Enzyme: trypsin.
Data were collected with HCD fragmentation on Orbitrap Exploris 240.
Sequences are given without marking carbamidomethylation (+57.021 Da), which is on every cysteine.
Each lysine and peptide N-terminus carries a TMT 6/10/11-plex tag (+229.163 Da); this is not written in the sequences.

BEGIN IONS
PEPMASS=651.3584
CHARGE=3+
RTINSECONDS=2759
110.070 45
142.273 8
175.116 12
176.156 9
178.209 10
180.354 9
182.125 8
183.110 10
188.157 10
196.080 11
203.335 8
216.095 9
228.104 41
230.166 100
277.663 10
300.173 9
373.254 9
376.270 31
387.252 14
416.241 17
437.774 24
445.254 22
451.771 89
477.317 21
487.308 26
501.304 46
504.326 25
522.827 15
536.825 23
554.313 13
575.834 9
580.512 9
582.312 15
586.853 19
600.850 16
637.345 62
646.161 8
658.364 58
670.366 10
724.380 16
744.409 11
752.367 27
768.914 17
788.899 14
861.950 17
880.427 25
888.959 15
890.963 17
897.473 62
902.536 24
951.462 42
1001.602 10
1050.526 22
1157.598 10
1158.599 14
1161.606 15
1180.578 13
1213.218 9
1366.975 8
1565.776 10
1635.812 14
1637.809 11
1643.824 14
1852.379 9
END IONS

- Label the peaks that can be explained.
  y1+ (376.270); y2+ (477.317); y3+ (637.345); y4+ (752.367); y5+ (880.427); y6+ (951.462); y7+ (1050.526); y9++ (768.914); b1+ (416.241); b2++ (387.252); b3+ (902.536); b3++ (451.771); b4+ (1001.602); b4++ (501.304); b5++ (536.825); b6++ (600.850); b7++ (658.364); b9++ (788.899); whole tag (230.166)

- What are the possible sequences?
  1) WKEVAQDCTK [99%]

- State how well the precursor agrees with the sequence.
  The calculated value is m/z 651.3675, and the resulting error is -13.9 ppm.

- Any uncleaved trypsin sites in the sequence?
  After K2; 1 in total.

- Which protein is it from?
  Mitochondrial import receptor subunit TOM70 (Tomm70, Q9CZW5), residues 172 to 181 (shared; other genes: 1).

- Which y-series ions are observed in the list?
  y1, y2, y3, y4, y5, y6, y7 and y9.